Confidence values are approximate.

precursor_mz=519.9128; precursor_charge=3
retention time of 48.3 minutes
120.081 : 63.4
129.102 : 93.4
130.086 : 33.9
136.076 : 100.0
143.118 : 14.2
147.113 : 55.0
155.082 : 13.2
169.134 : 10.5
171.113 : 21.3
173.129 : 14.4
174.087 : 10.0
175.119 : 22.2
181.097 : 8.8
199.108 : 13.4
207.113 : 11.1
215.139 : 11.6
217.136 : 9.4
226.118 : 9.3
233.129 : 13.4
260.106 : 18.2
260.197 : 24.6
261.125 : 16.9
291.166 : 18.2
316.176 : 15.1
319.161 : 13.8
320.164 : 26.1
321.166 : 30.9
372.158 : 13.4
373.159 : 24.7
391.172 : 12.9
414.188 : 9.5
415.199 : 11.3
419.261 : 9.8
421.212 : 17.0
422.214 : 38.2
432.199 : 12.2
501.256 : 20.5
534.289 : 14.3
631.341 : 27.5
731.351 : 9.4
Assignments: 147.113 [y1 +K] | 291.166 [y3 +SG] | 419.261 [y4 +K] | 534.289 [y5 +D] | 631.341 [y6 +P] | 316.176 [y6^2+] | 261.125 [b2 +YP] | 129.102 [y1-H2O] | 130.086 [y1-NH3] | 233.129 [a2] | 143.118 [int(GI-CO)] | 155.082 [int(PG)] | 171.113 [int(GI)] | 415.199 [int(PGIM[+15.9949])] | 120.081 [immonium F] | 136.076 [immonium Y]
Top candidate: YPGIM[+15.9949]SFDPDKSGK
Confidence: 0.90
Mass error: -1.0 ppm
Intensity explained: 57%
Backbone bonds with an ion: 6 of 13
Measured neutral mass: 1556.717 Da

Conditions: The protein sample was treated with trypsin for digestion. Which instrument? Q Exactive.